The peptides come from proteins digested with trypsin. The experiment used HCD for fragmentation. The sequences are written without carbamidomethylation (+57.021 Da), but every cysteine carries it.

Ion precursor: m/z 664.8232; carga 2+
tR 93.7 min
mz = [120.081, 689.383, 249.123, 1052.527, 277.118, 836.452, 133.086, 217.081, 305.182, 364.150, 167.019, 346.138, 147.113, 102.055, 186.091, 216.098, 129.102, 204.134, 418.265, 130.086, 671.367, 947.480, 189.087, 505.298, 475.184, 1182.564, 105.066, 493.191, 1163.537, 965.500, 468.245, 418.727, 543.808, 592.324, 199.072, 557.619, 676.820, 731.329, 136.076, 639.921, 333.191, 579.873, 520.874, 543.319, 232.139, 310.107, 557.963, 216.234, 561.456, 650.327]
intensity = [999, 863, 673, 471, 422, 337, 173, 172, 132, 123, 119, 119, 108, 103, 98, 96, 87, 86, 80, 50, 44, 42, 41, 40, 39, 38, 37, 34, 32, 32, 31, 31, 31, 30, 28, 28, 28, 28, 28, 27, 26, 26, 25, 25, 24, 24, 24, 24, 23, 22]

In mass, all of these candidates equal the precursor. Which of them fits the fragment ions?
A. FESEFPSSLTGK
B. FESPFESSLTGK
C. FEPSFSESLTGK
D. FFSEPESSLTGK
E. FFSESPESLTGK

A: FESEFPSSLTGK. The counts of b and y ions that match are 14 for A, 10 for B, 7 for C, 7 for D and 6 for E.

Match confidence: 0.99
Identified fragments: 102.06 is imm E, 120.08 is imm F, 129.10 is y1-H2O, 130.09 is y1-NH3, 147.11 is y1, 189.09 is internal-ES-CO, 199.07 is internal-ES-H2O, 204.13 is y2, 217.08 is internal-ES, 249.12 is a2, 277.12 is b2, 305.18 is y3, 346.14 is b3-H2O, 364.15 is b3, 418.27 is y4, 418.73 is y8^2+, 475.18 is b4-H2O, 493.19 is b4, 505.30 is y5, 592.32 is y6, 671.37 is y7-H2O, 689.38 is y7, 836.45 is y8, 947.48 is y9-H2O, 965.50 is y9, 1052.53 is y10